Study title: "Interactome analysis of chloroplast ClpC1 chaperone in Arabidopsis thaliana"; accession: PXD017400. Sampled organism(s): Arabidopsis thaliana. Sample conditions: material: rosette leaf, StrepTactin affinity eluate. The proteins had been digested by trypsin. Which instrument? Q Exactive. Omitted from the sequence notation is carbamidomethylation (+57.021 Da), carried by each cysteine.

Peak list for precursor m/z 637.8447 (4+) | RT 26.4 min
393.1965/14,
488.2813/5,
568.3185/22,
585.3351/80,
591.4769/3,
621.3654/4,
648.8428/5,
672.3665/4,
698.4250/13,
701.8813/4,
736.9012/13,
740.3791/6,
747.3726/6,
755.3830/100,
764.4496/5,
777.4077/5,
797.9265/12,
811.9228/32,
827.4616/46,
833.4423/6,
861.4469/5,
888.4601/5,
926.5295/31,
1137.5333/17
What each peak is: 488.2813 [y4+] | 585.3351 [y5+ +P] | 698.4250 [y6+ +L] | 827.4616 [y7+ +E] | 926.5295 [y8+ +V] | 568.3185 [b10++] | 755.3830 [b13++ +MQD] | 811.9228 [b14++ +I]
ID: IMKPRPVSPEMQDIVELPEIAR
How sure: good, 90%
Modifications: none | Intensity explained: 74% | Observed mass: 2547.350 Da | Cleavage: one end was not made by the enzyme | Order taken from the database: I1-E10, M11-D13, E19-R22